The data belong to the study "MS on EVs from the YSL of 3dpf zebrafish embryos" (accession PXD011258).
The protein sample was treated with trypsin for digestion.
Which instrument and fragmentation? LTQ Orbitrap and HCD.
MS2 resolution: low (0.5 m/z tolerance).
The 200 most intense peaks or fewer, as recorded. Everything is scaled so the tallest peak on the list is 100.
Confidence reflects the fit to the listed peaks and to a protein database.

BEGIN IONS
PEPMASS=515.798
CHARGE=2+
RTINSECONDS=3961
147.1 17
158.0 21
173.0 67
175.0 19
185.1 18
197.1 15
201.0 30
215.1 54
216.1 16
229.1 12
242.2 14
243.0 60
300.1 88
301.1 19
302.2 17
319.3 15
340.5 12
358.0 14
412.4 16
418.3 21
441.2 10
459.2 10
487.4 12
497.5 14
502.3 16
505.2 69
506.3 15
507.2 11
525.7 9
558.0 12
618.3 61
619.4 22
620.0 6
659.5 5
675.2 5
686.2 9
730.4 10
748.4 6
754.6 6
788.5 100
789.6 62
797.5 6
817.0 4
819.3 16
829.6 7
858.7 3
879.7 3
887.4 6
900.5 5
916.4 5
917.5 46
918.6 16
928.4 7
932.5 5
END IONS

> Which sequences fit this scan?
IEGLLSVSGR
Match probability: 99%

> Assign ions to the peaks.
158.0  y1-NH3
175.0  y1
215.1  a2
243.0  b2
300.1  b3
319.3  y3
418.3  y4
459.2  y9^2
505.2  y5
506.3  y5+i
618.3  y6
619.4  y6+i
788.5  y8
789.6  y8+i
900.5  y9-NH3
917.5  y9
918.6  y9+i

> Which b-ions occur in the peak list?
b2 and b3.

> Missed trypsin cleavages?
No, none.